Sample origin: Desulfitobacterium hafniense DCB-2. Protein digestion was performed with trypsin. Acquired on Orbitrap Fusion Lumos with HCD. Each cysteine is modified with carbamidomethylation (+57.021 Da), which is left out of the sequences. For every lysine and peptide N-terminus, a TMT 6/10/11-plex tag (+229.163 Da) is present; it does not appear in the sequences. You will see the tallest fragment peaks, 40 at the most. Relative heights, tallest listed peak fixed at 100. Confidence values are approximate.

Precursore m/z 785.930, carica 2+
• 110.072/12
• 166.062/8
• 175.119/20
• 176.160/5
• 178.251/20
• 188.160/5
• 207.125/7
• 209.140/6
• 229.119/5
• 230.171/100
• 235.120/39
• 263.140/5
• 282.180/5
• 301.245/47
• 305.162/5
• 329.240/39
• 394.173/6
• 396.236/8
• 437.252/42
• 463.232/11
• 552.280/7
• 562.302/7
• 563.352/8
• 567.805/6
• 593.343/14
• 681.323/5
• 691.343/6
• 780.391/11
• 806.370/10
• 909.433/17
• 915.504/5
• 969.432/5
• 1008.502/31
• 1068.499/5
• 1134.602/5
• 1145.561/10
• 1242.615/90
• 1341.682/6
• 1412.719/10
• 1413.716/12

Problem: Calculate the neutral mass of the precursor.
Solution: From (m/z − 1.00728) × 2 we get 1569.845 Da.

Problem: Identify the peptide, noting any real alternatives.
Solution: VPHVEVEDYVR [confident, 99%]

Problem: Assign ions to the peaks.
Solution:
| m/z | ion |
|---|---|
| 110.072 | imm. H |
| 175.119 | y1+ |
| 207.125 | internal PH-CO |
| 229.119 | internal VE |
| 230.171 | cleaved tag |
| 235.120 | internal PH |
| 263.140 | internal YV |
| 301.245 | a1+ |
| 329.240 | b1+ |
| 396.236 | b5++ |
| 437.252 | y3+ |
| 463.232 | internal PHVE |
| 552.280 | y4+ |
| 562.302 | internal PHVEV |
| 563.352 | b3+ |
| 567.805 | b8++ |
| 681.323 | y5+ |
| 691.343 | internal PHVEVE |
| 780.391 | y6+ |
| 909.433 | y7+ |
| 1008.502 | y8+ |
| 1134.602 | b8+ |
| 1145.561 | y9+ |
| 1242.615 | y10+ |

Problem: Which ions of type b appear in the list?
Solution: b1, b3, b5 and b8.